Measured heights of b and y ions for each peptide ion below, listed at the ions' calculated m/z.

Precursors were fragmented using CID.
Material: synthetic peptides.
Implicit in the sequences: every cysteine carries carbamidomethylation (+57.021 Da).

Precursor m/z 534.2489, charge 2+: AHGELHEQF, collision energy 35
451.709   1.00 = b8 2+
859.394   0.57 = y7
209.103   0.32 = b2
498.730   0.28 = y8 2+
508.251   0.20 = b5
774.353   0.20 = b7
645.310   0.16 = b6
673.330   0.08 = y5
166.086   0.06 = y1
294.145   0.06 = y2
387.680   0.06 = b7 2+
395.167   0.06 = b4
560.246   0.06 = y4
902.411   0.05 = b8
423.187   0.04 = y3
802.373   0.03 = y6
266.125   0.02 = b3
323.159   0.02 = b6 2+

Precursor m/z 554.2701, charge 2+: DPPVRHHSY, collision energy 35
496.757   1.00 = y8 2+
406.172   0.02 = y3
463.733   0.02 = b8 2+
420.217   0.01 = b7 2+
448.230   0.01 = y7 2+

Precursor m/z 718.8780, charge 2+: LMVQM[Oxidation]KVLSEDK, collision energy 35
596.816   1.00 = y10 2+
478.214   0.83 = y4
591.298   0.75 = y5
690.367   0.67 = y6
662.336   0.50 = y11 2+
959.542   0.50 = b8
262.140   0.42 = y2
818.462   0.42 = y7
965.497   0.42 = y8
245.132   0.33 = b2
846.458   0.33 = b7
1093.556   0.33 = y9
1175.616   0.33 = b10
1290.643   0.33 = b11
1192.624   0.25 = y10
547.282   0.17 = y9 2+
588.312   0.17 = b10 2+
619.294   0.17 = b5
645.825   0.17 = b11 2+
1046.574   0.17 = b9
344.200   0.08 = b3
391.182   0.08 = y3
472.259   0.08 = b4

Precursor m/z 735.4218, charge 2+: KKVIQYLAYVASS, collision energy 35
639.384   1.00 = b11 2+
682.900   0.81 = b12 2+
603.866   0.41 = b10 2+
1206.724   0.29 = b10
944.593   0.27 = b8
873.435   0.24 = y8
1107.656   0.24 = b9
597.288   0.16 = y6
760.472   0.13 = b6
554.332   0.09 = b9 2+
1277.762   0.09 = b11
469.350   0.07 = b4
526.251   0.07 = y5
1001.494   0.06 = y9
671.374   0.03 = y12 2+
710.372   0.03 = y7
264.119   0.02 = y3
356.266   0.02 = b3
363.187   0.02 = y4
472.800   0.02 = b8 2+
1114.578   0.02 = y10
1341.741   0.02 = y12

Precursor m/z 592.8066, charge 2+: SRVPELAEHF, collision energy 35
510.267   1.00 = b9 2+
882.468   0.77 = b8
753.425   0.22 = b7
569.304   0.18 = b5
303.145   0.17 = y2
682.388   0.12 = b6
842.404   0.10 = y7
503.225   0.07 = y4
616.309   0.07 = y5
285.156   0.06 = b5 2+
432.188   0.05 = y3
244.140   0.04 = b2
343.209   0.04 = b3
441.738   0.04 = b8 2+
549.291   0.04 = y9 2+
941.473   0.04 = y8
377.216   0.03 = b7 2+
471.240   0.02 = y8 2+
745.352   0.02 = y6
1019.527   0.02 = b9
421.706   0.01 = y7 2+
440.262   0.01 = b4

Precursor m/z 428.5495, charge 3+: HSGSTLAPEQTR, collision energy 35
315.664   1.00 = y5 2+
327.664   0.48 = b7 2+
630.321   0.41 = y5
654.321   0.37 = b7
583.283   0.22 = b6
351.182   0.15 = y6 2+
292.145   0.08 = b6 2+
470.199   0.03 = b5
701.358   0.03 = y6
376.190   0.02 = b8 2+
533.268   0.02 = y4
404.225   0.01 = y3
407.725   0.01 = y7 2+